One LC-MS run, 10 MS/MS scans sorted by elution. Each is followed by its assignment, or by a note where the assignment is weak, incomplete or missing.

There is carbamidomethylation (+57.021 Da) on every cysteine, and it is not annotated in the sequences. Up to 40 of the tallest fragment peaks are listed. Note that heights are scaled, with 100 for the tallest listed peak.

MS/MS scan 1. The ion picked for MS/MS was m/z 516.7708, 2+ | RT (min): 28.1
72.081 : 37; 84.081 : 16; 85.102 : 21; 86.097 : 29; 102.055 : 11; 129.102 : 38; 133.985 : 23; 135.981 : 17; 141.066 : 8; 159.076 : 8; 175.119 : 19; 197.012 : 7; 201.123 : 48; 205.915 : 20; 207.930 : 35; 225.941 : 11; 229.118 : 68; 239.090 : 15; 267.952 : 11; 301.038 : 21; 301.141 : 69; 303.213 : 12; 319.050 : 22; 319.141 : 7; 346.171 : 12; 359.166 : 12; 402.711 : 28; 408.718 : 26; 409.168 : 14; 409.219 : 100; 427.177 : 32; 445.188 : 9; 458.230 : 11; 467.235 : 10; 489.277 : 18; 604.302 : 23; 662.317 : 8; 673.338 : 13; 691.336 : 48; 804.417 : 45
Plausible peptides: unassigned

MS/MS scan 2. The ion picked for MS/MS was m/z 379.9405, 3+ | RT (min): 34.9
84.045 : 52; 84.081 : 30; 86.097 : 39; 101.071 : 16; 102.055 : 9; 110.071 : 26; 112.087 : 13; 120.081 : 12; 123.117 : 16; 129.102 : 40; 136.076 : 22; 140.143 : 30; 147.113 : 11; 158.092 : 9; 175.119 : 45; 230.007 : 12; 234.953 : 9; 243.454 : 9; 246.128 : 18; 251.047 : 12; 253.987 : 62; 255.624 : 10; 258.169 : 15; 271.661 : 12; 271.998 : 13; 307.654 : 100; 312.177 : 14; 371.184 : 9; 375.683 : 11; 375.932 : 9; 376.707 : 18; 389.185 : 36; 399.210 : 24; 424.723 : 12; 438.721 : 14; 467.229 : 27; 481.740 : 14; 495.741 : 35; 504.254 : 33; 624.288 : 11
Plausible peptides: no confident match

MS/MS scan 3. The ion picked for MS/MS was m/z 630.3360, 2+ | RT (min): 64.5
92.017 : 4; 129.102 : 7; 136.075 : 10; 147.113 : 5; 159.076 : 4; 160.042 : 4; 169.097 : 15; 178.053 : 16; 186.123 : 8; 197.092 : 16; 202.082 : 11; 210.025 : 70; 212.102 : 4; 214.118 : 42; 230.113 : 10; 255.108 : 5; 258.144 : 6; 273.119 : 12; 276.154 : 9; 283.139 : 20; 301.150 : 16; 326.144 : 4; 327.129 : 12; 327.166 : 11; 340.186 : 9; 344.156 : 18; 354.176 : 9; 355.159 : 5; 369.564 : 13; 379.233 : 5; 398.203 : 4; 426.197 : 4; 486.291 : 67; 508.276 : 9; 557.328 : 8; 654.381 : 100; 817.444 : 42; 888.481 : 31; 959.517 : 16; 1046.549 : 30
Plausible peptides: no confident match

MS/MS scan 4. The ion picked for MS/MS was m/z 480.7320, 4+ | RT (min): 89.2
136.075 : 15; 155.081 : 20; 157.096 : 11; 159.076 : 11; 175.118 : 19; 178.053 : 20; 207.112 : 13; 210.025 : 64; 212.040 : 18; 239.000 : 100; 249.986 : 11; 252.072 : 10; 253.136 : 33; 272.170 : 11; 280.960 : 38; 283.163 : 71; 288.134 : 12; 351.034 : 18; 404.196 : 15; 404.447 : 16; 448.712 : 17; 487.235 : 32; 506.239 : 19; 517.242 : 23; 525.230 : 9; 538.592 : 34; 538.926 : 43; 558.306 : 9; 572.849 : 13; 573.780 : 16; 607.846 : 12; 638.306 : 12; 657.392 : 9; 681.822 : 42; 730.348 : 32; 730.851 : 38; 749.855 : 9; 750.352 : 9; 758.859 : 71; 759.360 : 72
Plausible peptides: none found

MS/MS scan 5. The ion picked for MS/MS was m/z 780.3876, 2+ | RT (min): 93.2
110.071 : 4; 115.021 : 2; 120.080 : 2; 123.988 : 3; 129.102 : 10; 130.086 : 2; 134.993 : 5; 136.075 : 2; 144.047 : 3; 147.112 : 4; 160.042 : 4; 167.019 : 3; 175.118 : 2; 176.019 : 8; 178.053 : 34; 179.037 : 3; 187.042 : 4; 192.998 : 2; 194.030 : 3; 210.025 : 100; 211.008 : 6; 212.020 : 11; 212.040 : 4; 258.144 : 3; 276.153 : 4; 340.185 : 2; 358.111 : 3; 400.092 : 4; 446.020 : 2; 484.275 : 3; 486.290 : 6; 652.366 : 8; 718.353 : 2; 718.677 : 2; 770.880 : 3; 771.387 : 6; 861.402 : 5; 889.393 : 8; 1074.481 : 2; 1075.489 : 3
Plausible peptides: not identified

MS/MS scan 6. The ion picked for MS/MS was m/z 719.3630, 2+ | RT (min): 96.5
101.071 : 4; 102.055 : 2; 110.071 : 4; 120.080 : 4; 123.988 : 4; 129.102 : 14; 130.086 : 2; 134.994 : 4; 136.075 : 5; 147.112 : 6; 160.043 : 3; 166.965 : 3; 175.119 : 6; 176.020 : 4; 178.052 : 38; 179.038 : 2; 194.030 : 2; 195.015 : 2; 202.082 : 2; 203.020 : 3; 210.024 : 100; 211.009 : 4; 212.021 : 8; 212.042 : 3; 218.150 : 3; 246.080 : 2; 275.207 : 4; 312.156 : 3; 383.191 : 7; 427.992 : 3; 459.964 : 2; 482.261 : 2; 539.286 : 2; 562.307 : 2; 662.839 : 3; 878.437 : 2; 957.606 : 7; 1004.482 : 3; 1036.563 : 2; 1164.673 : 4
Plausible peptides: {"[Acetyl]-ASNSSDVKEFLAK": "favoured, 70%", "none of these": "outside chance, 30%"}
Assigned peaks:
129.10: y1-H2O
147.11: y1
120.08: F immonium
662.84: y12 2+
218.15: y2
562.31: y10 2+
130.09: y1-NH3
102.06: E immonium
1036.56: y9

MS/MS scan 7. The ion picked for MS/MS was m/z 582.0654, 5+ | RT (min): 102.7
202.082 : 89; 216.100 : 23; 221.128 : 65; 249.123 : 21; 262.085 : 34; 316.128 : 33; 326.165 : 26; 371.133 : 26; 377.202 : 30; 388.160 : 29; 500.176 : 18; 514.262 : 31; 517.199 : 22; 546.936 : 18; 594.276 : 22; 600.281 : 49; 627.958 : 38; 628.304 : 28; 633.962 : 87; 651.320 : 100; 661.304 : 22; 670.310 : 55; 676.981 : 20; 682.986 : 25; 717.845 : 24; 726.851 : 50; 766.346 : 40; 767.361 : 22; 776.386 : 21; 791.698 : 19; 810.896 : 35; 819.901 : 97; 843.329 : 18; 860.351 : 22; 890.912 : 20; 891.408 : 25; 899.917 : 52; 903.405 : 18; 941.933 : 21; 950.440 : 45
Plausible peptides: none found

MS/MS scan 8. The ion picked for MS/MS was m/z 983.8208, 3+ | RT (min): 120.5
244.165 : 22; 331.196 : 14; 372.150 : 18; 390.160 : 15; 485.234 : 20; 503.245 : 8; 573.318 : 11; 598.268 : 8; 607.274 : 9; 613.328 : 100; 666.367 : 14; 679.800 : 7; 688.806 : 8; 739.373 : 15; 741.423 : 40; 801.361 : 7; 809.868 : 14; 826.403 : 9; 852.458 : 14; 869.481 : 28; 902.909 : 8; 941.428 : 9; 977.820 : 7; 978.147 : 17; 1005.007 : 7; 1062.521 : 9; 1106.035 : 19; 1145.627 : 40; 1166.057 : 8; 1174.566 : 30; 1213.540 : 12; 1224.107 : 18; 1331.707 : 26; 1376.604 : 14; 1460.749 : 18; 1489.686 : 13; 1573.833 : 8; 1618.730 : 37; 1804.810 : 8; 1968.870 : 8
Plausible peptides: {"SSQSIVHSNGNTYLEWYLQKPGQSPK selected as M+1": "probable, 90%"}
Modified residues: none; Stretches of unproven order: S1-S4, V6-H7, G10-Y13, Y17-L18, P21-Q23, P25-K26
Assigned peaks:
613.33: y6
741.42: y7
1145.63: y10
869.48: y8
1331.71: y11
244.17: y2
485.23: b5-H2O
1460.75: y12
372.15: b4-H2O
978.15: parent-NH3 3+ isotope
739.37: b7
390.16: b4
852.46: y8-NH3
331.20: y3
573.32: y10 2+
826.40: b8
503.25: b5
1573.83: y13
598.27: b12-NH3 2+
679.80: b13-NH3 2+
1005.01: y17 2+
977.82: parent-NH3 3+

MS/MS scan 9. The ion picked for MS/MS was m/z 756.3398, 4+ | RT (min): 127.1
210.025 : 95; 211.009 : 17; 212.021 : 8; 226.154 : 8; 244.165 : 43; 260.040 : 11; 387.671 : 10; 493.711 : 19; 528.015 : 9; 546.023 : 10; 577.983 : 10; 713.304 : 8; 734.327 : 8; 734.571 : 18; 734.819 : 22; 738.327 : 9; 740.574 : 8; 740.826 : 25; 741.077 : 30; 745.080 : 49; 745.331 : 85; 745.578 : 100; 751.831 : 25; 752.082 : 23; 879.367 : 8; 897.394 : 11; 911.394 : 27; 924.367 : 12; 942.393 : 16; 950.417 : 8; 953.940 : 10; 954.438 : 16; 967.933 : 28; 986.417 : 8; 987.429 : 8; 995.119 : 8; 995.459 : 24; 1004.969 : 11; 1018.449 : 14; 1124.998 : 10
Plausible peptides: no reliable match

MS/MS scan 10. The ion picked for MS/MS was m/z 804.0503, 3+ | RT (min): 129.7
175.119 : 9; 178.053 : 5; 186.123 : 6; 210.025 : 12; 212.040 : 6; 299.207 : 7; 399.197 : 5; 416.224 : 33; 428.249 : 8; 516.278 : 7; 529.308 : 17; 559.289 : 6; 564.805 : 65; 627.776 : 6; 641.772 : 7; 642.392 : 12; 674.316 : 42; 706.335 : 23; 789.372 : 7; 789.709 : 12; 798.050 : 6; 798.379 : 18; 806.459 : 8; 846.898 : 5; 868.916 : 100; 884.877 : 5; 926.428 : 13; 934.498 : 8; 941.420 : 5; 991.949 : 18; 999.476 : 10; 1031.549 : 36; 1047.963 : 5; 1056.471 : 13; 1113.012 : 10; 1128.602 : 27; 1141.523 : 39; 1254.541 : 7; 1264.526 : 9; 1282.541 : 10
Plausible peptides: no reliable match

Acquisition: Organisms in this study: Homo sapiens and Mus musculus. Protease used: trypsin. MS/MS acquired on Q Exactive.